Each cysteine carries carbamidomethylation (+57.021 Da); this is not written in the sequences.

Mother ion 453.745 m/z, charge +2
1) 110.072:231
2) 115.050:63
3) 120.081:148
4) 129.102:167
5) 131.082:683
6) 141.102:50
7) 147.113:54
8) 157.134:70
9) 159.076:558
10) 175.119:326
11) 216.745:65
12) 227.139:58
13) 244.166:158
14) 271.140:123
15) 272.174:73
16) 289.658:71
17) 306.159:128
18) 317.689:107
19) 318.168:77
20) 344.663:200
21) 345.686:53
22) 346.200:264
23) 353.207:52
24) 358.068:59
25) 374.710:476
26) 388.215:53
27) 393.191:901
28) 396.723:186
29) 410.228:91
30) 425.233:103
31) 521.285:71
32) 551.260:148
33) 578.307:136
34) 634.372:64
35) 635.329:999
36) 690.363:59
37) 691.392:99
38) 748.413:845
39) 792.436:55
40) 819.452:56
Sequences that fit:
- SALK[GG]SMR (0.99)
Molecular formula: C36H67N13O12S; Matched intensity: 65%; Backbone bonds with an ion: 6 of 6; Taxon: Phaffia rhodozyma
Peak labels: 175.119 (y1 +R) | 306.159 (y2 +M) | 393.191 (y3 +S) | 635.329 (y4 +K[GG]) | 318.168 (y4 2+) | 748.413 (y5 +L) | 374.710 (y5 2+) | 819.452 (y6 +A) | 410.228 (y6 2+) | 159.076 (b2 +SA) | 131.082 (a2) | 244.166 (a3)

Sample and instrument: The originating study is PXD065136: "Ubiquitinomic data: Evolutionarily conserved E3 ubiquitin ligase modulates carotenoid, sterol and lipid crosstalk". Biological source: Phaffia rhodozyma. Conditions of this sample: strain: CBS 6938; genotype: wild type; material: cells; time: 12 h culture; extract: K-ε-GG ubiquitin remnant peptide enrichment. Proteins were digested with trypsin. Fragmentation by HCD; spectra measured on Q Exactive HF-X.